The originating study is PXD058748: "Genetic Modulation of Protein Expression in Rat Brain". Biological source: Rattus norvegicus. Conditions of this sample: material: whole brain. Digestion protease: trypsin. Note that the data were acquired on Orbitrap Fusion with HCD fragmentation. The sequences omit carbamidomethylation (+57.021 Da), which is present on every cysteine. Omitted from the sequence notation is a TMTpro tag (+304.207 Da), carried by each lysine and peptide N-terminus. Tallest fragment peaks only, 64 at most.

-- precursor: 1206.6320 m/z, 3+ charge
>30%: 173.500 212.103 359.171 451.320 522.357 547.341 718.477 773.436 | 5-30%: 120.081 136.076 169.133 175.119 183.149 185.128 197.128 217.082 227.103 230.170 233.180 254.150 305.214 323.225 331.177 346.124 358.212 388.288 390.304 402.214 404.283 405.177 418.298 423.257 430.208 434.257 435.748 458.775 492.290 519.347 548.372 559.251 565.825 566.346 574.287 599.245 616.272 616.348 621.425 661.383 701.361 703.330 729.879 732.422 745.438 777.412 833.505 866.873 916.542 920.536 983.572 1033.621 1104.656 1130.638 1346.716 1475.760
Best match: ELPEPLFTDEFYPNFAEGIALSDPVAK (secure)
Modified residues: only the fixed ones
Molecular formula: C157[13C]14H255N31[15N]4O50
Theoretical neutral mass: 3616.8838 Da
Error: -2.7 ppm
Explained intensity: 71%
Backbone bonds with an ion: 15 of 26
Precursor neutral mass: 3616.874 Da
Residues whose order the peaks leave open: P3-E4, P5-L6, T8-D9, F11-I19
Peak annotations:
* 120.081 = F immonium
* 136.076 = Y immonium
* 169.133 = internal PV-28
* 185.128 = internal IA
* 197.128 = internal PV
* 212.103 = internal PN
* 217.082 = internal TD
* 227.103 = internal PE
* 305.214 = cleaved tag
* 346.124 = internal TDE
* 358.212 = internal PLF
* 359.171 = internal PNF
* 405.177 = internal FAEG
* 430.208 = internal PNFA
* 434.257 = b1
* 451.320 = y1
* 519.347 = a2
* 522.357 = y2
* 547.341 = b2
* 559.251 = internal PNFAE
* 574.287 = internal PLFTD
* 616.272 = internal PNFAEG
* 621.425 = y3
* 703.330 = internal PLFTDE
* 718.477 = y4
* 745.438 = a4
* 773.436 = b4
* 833.505 = y5
* 920.536 = y6
* 983.572 = b6
* 1033.621 = y7
* 1104.656 = y8
* 1130.638 = b7
* 1346.716 = b9
* 1475.760 = b10